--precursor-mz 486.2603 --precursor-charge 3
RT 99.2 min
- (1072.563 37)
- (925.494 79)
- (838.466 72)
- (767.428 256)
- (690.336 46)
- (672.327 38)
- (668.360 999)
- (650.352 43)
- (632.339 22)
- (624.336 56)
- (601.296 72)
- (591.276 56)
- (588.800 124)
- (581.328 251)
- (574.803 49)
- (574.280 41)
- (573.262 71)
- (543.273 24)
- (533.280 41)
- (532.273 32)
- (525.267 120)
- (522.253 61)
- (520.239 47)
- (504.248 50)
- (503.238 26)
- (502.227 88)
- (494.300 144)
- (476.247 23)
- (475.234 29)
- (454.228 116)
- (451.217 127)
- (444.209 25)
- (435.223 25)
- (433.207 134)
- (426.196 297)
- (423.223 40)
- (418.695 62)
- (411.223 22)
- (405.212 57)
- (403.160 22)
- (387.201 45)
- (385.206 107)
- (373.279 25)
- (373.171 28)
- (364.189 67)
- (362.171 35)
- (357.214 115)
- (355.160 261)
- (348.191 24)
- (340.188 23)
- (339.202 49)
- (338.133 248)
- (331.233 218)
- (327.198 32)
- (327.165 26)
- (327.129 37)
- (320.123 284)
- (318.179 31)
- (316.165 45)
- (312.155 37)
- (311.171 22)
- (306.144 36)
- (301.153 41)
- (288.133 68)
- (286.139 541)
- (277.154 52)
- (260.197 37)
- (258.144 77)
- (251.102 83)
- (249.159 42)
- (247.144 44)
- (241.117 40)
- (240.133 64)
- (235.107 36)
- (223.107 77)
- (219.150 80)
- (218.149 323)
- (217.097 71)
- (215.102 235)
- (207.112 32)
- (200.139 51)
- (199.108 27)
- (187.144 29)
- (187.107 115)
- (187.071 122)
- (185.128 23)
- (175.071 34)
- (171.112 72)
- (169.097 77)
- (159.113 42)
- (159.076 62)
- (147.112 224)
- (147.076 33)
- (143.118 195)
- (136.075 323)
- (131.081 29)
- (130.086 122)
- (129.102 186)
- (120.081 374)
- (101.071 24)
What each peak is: {"147.11": "y1 +K", "218.15": "y2 +A", "331.23": "y3 +L", "494.30": "y4 +Y", "581.33": "y5 +S", "668.36": "y6 +S", "767.43": "y7 +V", "838.47": "y8 +A", "925.49": "y9 +S", "1072.56": "y10 +F", "215.10": "b2 +VD", "286.14": "b3 +A", "385.21": "b4 +V", "532.27": "b5 +F", "129.10": "y1-H2O", "130.09": "y1-NH3", "200.14": "y2-H2O", "650.35": "y6-H2O", "411.22": "y8-NH3(2+)", "601.30": "b6-H2O", "672.33": "b7-H2O", "187.11": "a2", "258.14": "a3", "357.21": "a4", "131.08": "SA-CO internal", "143.12": "AV-CO internal", "147.08": "SS-CO internal", "159.08": "SA internal", "171.11": "AV internal", "175.07": "SS internal", "185.13": "LA internal", "187.07": "DA internal", "207.11": "FS-CO internal", "217.10": "FS-H2O internal", "219.15": "VF-CO internal", "223.11": "SY-CO internal", "235.11": "FS internal", "247.14": "VF internal", "249.16": "YL-CO internal", "251.10": "SY internal", "277.15": "YL internal", "288.13": "FSA-H2O internal", "306.14": "FSA internal", "318.18": "AVF internal", "320.12": "SSY-H2O internal", "338.13": "SSY internal", "348.19": "YLA internal", "364.19": "SYL internal", "405.21": "AVFS internal", "433.21": "DAVF internal", "435.22": "SYLA internal", "451.22": "SSYL internal", "120.08": "imm. F", "136.08": "imm. Y"}
Peptide candidates: {"VDAVFSAVSSYLAK": "almost certain"}
Calculated mass: 1455.7609 Da | Precursor mass error: -1.3 ppm | Backbone bonds with an ion: 12 of 13 | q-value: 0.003 | Protein's organism: Streptococcus mutans | Order not shown by the fragments: V1-D2

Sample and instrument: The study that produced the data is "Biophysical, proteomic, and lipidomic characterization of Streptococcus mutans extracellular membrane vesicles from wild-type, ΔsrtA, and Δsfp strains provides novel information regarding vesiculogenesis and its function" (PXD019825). The origin of the sample is Streptococcus mutans serotype C. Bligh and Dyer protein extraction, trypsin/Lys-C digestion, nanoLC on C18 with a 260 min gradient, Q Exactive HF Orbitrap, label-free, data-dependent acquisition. Experimental condition: material: cytoplasmic membrane; medium: Terleckyj defined medium; genotype: srtA deletion. The protein sample was treated with trypsin for digestion. The instrument used was Q Exactive HF.